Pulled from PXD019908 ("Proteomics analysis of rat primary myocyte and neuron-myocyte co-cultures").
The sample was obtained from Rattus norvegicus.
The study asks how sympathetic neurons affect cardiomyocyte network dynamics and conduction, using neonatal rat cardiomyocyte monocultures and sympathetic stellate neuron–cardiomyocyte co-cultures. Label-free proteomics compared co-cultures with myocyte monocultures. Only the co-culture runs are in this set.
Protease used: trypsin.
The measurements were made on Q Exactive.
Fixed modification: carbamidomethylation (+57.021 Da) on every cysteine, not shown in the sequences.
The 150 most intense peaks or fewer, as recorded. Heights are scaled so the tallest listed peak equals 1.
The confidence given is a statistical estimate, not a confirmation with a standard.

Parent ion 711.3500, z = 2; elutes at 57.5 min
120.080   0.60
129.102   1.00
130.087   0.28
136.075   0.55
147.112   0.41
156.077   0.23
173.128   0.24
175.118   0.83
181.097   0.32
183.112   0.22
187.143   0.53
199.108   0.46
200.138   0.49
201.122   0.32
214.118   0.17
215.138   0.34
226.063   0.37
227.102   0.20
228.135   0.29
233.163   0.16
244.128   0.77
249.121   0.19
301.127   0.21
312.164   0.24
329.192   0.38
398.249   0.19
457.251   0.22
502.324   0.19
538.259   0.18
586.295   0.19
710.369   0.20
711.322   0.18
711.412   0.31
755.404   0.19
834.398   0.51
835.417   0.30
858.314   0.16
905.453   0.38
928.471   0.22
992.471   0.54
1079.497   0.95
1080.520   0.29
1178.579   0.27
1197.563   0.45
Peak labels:
120.080,immonium F
175.118,y1
244.128,b3
312.164,y3-NH3
329.192,y3
457.251,y4
586.295,y5
834.398,y7
905.453,y8
992.471,y9
1079.497,y10
1178.579,y11
Proposed peptide: SGVVSSATFEQPGR (prob. 0.99)
Modifications: none | Chemical formula: C60H96N18O22 | Precursor error: -6.5 ppm | Matched intensity: 37% | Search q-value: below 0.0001 | Protein: CDP-diacylglycerol--glycerol-3-phosphate 3-phosphatidyltransferase (Pgs1, A6HL41) | Location: 523-536 | Neutral mass: 1420.685 Da | Order taken from the database: S1-V3, T8-F9, P12-G13